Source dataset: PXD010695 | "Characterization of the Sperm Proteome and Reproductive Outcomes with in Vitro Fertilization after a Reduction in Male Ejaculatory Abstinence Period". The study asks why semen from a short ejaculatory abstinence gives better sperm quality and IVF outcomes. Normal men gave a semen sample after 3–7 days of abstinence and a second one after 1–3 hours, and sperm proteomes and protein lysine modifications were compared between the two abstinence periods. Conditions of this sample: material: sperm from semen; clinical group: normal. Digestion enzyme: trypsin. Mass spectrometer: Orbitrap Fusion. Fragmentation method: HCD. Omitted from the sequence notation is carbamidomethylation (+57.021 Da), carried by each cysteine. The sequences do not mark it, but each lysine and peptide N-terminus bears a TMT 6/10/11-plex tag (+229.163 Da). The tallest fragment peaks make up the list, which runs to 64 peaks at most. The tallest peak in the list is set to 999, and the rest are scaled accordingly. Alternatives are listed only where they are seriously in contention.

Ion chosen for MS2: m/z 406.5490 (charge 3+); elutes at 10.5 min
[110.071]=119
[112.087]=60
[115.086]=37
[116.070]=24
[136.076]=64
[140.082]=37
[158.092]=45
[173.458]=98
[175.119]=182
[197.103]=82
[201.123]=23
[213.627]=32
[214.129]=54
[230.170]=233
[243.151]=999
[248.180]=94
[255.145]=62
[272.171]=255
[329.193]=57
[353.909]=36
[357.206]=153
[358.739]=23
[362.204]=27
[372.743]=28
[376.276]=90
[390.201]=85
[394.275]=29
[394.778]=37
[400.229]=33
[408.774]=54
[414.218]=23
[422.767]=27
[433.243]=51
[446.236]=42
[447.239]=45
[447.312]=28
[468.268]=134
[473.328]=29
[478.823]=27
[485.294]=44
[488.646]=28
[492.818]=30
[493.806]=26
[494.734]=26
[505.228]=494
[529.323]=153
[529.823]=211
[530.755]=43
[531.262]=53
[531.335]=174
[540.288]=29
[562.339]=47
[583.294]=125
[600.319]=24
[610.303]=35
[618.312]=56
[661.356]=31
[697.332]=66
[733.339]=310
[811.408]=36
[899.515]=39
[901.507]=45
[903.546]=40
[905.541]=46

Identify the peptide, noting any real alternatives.
CDLN(+0.98)GRPR (very high)

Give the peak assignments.
y1 +R	175.12
y2 +P	272.17
y4 +GR	485.29
y4(2+)	243.15
y5 +N(+0.98)	600.32
y6(2+) +L	357.21
b1 +C	390.20
b2 +D	505.23
b3 +L	618.31
b4 +N(+0.98)	733.34
y1-NH3	158.09
y2-NH3	255.15
y4-NH3	468.27
y5-NH3	583.29
y7-NH3	811.41
a1	362.20
internal GR	214.13
R-NH3 immonium	112.09
intact tag	230.17